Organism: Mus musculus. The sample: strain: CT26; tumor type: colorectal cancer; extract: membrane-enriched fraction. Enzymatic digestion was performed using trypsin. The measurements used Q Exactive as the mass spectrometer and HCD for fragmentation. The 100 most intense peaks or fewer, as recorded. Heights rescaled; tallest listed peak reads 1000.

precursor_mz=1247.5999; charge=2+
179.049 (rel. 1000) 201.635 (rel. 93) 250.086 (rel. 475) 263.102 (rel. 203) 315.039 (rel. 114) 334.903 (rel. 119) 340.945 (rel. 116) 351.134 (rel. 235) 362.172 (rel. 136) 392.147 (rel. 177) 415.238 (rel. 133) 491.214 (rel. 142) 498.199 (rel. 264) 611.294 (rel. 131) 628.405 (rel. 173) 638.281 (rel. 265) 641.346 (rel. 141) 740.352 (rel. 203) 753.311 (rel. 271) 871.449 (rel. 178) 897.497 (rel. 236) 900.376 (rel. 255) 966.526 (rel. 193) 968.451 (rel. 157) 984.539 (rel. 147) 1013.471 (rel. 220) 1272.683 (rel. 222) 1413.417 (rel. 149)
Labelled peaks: 179.049: y1 +C(+57.02) | 250.086: y2 +A | 351.134: y3 +T | 498.199: y4 +F | 611.294: y5 +L | 263.102: b2 +FD | 362.172: b3 +V | 638.281: b5 +FE | 753.311: b6 +D | 900.376: b7 +F | 1013.471: b8 +I | 392.147: int(FED) | 491.214: int(DVFE)
Top hit: FDVFEDFISPTTAAQTLLFTAC(+57.02) (secure, 99%)
Mods: carbamidomethylation on C22 | Elemental formula: C115H168N24O36S | Protein: Importin-7 (Ipo7, Q9EPL8) | Protein's organism: Mus musculus